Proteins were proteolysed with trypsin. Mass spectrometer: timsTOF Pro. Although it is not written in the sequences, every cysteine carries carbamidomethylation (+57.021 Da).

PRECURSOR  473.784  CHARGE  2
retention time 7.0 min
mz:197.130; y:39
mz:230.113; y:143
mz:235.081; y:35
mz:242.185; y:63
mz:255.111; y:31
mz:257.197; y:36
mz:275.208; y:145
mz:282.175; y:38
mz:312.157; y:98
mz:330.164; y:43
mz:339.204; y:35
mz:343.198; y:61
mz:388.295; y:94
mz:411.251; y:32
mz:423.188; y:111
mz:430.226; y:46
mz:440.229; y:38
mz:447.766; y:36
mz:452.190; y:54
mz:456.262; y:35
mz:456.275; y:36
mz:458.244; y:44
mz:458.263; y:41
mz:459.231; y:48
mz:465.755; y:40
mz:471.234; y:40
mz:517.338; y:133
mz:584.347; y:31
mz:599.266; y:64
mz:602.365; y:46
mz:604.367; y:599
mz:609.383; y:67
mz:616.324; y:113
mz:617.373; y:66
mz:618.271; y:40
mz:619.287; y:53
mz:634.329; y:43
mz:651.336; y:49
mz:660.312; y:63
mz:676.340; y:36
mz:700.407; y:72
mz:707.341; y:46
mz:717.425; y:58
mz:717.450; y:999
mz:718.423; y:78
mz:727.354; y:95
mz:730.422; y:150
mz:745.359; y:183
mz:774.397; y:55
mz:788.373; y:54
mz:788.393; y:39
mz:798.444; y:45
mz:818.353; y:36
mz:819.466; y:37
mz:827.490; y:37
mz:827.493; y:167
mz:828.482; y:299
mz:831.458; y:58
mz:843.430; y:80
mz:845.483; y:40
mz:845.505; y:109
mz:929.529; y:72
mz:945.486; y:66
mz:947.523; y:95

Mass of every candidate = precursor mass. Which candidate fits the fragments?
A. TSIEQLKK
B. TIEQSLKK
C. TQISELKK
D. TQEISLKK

Option: C; peptide: TQISELKK. The counts of b and y ions that match are 3 for A, 3 for B, 9 for C and 5 for D.

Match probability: 99%
Annotated peaks: 717.450 is y(6), 604.367 is y(5), 828.482 is y(7)-NH3, 827.493 is y(7)-H2O, 275.208 is y(2), 230.113 is b(2), 517.338 is y(4), 845.505 is y(7), 312.157 is internal-ISE-H2O, 388.295 is y(3), 242.185 is internal-LK, 343.198 is b(3), 430.226 is b(4), 330.164 is internal-ISE, 458.263 is internal-SELK, 257.197 is y(2)-H2O